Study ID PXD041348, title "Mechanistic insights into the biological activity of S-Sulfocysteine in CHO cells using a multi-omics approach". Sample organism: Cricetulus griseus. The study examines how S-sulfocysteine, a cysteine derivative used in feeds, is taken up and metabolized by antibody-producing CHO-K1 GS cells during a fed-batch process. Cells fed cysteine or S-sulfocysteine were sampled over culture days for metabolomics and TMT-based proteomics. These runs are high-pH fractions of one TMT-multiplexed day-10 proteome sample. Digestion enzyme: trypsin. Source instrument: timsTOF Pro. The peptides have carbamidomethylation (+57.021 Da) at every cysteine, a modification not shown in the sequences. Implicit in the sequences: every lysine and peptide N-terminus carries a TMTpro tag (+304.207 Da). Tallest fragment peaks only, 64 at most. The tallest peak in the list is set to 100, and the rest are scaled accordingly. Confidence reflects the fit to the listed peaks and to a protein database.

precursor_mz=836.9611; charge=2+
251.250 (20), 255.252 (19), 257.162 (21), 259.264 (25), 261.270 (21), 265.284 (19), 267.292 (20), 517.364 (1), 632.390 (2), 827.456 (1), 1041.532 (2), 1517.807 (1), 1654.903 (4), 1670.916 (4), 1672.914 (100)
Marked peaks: 1041.532 -> y7, 517.364 -> b2, 632.390 -> b3, 1672.914 -> prec
Likeliest peptide: LVDCGSSAQK
How sure: 0.60
Observed mass: 1671.908 Da